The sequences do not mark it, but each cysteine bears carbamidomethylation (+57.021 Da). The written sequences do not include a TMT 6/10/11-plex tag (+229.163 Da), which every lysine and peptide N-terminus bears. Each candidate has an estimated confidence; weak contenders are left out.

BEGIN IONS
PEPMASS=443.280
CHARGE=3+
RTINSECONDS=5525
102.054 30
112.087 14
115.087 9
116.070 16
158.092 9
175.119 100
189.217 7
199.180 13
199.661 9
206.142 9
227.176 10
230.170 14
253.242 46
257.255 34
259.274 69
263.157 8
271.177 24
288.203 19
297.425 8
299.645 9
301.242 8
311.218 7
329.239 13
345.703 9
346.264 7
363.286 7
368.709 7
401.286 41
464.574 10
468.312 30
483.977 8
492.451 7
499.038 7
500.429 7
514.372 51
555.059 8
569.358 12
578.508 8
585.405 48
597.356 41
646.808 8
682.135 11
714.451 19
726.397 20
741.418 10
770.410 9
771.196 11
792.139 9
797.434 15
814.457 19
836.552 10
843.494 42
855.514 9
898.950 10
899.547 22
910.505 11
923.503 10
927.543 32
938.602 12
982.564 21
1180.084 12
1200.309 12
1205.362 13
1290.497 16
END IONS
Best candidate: VREEALLLR
Confidence in the match: 99%
Next best: nothing close
Intensity explained: 57% | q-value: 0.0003 | Protein: VWFA domain-containing protein (MGAL_10B079265, A0A8B6FVB6) | Protein positions: 590-598 | Organism: Mytilus galloprovincialis | Measured neutral mass: 1326.818 Da | Residues the ladder does not order: none
Fragment assignments:
175.119 → y1
514.372 → y4
585.405 → y5
843.494 → y7
401.286 → y3
597.356 → b3-NH3
927.543 → b6
468.312 → b2-NH3
102.054 → immonium E
271.177 → y2-NH3
899.547 → a6
982.564 → y8-NH3
726.397 → b4-NH3
814.457 → b5
714.451 → y6
288.203 → y2
797.434 → b5-NH3
230.170 → cleaved tag
112.087 → immonium R-NH3
329.239 → b1
199.180 → int. LL-CO
227.176 → int. LL
158.092 → y1-NH3
301.242 → a1

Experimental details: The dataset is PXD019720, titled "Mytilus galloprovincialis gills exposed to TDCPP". Taxonomy: Mytilus galloprovincialis. Sample details: run type: fraction series; material: gills; mixed conditions: control, solvent control (acetone) and TDCPP 10 µg/L at 7 and 28 days; extract: high pH reversed-phase peptide fraction; fraction: fraction 4. Digestion: trypsin. Measurements were performed with LTQ Orbitrap Elite as the instrument.